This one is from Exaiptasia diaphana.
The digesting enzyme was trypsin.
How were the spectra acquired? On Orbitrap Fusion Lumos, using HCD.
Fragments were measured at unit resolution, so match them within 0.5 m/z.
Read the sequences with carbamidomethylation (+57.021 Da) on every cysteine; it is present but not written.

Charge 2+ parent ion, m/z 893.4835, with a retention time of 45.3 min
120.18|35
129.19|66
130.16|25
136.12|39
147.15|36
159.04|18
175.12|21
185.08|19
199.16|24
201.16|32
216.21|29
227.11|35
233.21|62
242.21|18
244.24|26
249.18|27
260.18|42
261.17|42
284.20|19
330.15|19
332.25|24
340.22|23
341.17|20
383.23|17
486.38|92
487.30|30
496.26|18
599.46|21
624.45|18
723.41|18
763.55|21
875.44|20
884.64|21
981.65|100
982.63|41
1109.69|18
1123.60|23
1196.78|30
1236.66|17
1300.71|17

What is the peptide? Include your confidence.
FIAEESKPGEVLPELK
Assignment confidence: 99%

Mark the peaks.
147.15	y(1) +K
260.18	y(2) +L
486.38	y(4) +PE
599.46	y(5) +L
981.65	y(9)
1109.69	y(10) +K
1196.78	y(11) +S
763.55	y(14)(2+) +AEE
261.17	b(2) +FI
332.25	b(3) +A
1300.71	b(12)
129.19	y(1)-18
242.21	y(2)-18
244.24	b(2)-17
233.21	a(2)
487.30	y(4) iso1
982.63	y(9) iso1